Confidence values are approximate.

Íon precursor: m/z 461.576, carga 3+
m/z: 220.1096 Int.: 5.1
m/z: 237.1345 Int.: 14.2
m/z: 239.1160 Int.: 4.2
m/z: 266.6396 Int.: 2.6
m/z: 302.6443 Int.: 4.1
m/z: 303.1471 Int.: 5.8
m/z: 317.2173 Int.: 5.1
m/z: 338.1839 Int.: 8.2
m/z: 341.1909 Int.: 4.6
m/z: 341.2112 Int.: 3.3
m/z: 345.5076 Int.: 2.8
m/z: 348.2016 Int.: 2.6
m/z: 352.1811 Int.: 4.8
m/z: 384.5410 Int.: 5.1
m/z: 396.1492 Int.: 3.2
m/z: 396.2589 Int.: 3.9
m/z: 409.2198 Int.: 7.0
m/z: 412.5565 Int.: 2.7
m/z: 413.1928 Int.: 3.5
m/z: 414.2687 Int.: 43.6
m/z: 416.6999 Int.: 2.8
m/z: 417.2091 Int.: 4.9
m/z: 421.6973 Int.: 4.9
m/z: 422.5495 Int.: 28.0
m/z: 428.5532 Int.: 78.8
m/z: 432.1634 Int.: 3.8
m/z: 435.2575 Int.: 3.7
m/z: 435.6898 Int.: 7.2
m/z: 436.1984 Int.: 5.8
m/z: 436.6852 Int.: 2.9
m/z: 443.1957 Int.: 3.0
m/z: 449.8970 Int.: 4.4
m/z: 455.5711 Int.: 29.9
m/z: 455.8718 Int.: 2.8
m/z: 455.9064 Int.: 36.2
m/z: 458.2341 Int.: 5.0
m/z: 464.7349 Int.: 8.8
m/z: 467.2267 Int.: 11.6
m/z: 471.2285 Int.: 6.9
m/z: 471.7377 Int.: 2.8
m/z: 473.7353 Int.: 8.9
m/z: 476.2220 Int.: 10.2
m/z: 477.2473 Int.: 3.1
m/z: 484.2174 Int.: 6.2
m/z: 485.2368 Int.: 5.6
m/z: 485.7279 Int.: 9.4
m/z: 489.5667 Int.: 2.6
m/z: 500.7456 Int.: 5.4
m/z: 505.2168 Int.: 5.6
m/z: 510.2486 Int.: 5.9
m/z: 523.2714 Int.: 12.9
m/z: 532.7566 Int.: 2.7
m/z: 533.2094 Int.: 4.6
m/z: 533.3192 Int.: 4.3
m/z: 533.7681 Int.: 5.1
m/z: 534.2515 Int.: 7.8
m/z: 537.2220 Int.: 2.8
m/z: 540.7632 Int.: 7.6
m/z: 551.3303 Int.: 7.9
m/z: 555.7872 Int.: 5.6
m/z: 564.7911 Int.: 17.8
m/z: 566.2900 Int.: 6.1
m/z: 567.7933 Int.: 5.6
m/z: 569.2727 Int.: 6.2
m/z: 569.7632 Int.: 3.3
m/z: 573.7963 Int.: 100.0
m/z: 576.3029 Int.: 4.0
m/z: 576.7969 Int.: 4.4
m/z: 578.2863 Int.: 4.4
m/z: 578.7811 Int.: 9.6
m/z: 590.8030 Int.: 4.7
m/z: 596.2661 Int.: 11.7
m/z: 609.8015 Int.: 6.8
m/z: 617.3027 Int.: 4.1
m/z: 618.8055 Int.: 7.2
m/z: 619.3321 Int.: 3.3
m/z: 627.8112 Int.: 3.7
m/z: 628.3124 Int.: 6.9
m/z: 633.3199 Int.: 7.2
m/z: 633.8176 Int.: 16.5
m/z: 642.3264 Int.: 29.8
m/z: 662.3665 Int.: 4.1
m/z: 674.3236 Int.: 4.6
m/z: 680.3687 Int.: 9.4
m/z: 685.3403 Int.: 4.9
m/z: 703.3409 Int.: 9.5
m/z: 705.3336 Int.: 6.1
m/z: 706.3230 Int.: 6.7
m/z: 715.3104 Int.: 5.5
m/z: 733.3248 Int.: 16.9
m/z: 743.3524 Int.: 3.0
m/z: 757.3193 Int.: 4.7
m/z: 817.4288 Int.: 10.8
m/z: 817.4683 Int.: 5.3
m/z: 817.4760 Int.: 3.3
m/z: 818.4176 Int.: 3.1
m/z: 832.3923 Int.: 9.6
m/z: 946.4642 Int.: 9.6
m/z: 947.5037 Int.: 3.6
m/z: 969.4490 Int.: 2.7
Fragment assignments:
317.2173 y(3) +LGK
414.2687 y(4) +P
551.3303 y(5) +H
680.3687 y(6) +E
817.4288 y(7) +H
409.2198 y(7) 2+
946.4642 y(8) +E
473.7353 y(8) 2+
523.2714 y(9) 2+ +V
573.7963 y(10) 2+ +T
642.3264 y(11) 2+ +H
428.5532 y(11) 3+
237.1345 b(2) +VH
338.1839 b(3) +T
566.2900 b(5) +VE
703.3409 b(6) +H
352.1811 b(6) 2+
832.3923 b(7) +E
416.6999 b(7) 2+
969.4490 b(8) +H
485.2368 b(8) 2+
618.8055 b(11) 2+ +PLG
396.2589 y(4)-H2O
662.3665 y(6)-H2O
464.7349 y(8)-H2O 2+
564.7911 y(10)-H2O 2+
633.3199 y(11)-H2O 2+
633.8176 y(11)-NH3 2+
685.3403 b(6)-H2O
476.2220 b(8)-H2O 2+
609.8015 b(11)-H2O 2+
455.5711 p-H2O 3+
455.9064 p-NH3 3+
348.2016 int(HPL)
396.1492 int(EHE)
467.2267 int(HTVE)
477.2473 int(EHPL)
533.2094 int(EHEH)
Rank 1: VHTVEHEHPLGK
Match probability: 99%
Lower-ranked matches: none found
Calculated mass: 1381.7102 Da
Bonds covered: 10 of 11
Precursor neutral mass: 1381.706 Da
Stretches of unproven order: L10-G11

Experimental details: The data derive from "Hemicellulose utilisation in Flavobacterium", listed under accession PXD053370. The specimen is from Flavobacterium sp. F52. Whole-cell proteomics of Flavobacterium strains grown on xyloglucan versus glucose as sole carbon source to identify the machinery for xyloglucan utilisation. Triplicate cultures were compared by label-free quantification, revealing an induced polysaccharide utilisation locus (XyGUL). Experimental condition: material: whole cells; medium: minimal A medium with glucose. For digestion, trypsin was used. Instrument of acquisition: Orbitrap Fusion.